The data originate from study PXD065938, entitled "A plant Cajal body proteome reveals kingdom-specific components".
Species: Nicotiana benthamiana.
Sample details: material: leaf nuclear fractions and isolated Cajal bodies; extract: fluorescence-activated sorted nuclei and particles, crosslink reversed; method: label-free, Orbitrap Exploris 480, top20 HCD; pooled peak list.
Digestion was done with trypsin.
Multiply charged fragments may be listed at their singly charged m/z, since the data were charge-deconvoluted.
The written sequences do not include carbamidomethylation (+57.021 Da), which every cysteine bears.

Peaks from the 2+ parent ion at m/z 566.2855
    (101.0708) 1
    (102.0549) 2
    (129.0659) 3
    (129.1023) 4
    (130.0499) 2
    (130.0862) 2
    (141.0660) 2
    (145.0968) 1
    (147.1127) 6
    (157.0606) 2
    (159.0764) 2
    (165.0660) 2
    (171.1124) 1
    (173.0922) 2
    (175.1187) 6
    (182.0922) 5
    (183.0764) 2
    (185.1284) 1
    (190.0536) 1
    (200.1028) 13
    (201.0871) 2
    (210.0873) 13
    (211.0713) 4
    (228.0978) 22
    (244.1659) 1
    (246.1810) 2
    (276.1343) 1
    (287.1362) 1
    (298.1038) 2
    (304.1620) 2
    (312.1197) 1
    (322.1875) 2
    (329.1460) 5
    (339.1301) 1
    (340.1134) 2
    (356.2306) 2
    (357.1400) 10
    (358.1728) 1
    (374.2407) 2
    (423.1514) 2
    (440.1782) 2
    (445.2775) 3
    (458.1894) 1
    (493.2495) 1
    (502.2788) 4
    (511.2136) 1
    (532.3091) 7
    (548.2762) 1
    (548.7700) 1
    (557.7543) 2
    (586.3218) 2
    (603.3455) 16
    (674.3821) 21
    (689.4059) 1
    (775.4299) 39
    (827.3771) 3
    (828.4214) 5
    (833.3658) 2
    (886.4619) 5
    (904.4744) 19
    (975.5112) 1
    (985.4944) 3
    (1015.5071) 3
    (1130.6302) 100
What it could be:
#1 (ac)-NAETAASAQVK (80%)
#2 anything else (20%)
Labelled peaks: y1 (147.11), y2 (246.18), y3 (374.24), y4 (445.28), y5 (532.31), y6 (603.35), y7 (674.38), y8 (775.43), y9 (904.47), y10 (975.51), b1 (157.06), b2 (228.10), b3 (357.14), b4 (458.19), y1-H2O (129.10), y1-NH3 (130.09), y3-H2O (356.23), y6-NH3 (586.32), y9-H2O (886.46), b2-H2O (210.09), b2-NH3 (211.07), b3-H2O (339.13), b3-NH3 (340.11), b4-H2O (440.18), b5-H2O (511.21), a1 (129.07), a2 (200.10), a3 (329.15), internal AS-H2O (141.07), internal TA-CO (145.10), internal AS (159.08), internal TA (173.09), internal AE-H2O (183.08), internal AE (201.09), internal SAQ (287.14), internal ASAQ (358.17), immonium Q (101.07), immonium E (102.05)